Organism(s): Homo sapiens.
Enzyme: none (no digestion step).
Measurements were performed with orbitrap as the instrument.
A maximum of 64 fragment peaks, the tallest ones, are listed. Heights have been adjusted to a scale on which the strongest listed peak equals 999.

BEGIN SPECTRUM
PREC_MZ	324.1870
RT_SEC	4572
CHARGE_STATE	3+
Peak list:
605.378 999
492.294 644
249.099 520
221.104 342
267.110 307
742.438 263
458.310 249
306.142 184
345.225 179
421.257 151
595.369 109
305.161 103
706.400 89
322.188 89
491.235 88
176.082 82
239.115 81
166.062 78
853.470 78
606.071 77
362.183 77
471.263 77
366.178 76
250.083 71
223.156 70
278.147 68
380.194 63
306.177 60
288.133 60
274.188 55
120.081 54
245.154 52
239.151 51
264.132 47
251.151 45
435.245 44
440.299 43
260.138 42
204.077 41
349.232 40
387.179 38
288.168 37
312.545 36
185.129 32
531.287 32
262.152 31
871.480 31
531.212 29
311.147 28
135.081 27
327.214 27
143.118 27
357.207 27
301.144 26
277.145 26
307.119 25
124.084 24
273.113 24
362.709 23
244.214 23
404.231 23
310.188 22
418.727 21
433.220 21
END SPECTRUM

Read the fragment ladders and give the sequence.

Precursor: m/z 324.1870; charge: 3+; neutral mass: 969.539 Da.

From the C-terminus, the y series, with water plus one proton (19.018) as its origin:
y2 322.188: +303.170 = maybe F + R; order not shown
y3 421.257: +99.069 = V
y4 492.294: +71.037 = A
y5 605.378: +113.084 = L/I
y6 742.438: +137.060 = H
y7 871.480: +129.042 = E
Subtract the last y ion from the whole peptide (MH+): 99.07 = V

What the steps support is VEHLAV{303.170}; they leave the rest open. Leu and Ile weigh the same, so both are written L.

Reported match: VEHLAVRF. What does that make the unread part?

303.170 = RF (calculated 303.170)
Its calculated mass is 969.540 Da, and the precursor gives 969.539.

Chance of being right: 0.99
Interpreted peaks:
605.38 y5
492.29 y4
742.44 y6
421.26 y3
305.16 y2-NH3
322.19 y2
853.47 y7-H2O
362.18 internal EHL-H2O
366.18 b3
380.19 internal EHL
120.08 imm. F
440.30 internal LAVR
871.48 y7
327.21 internal AVR
404.23 y3-NH3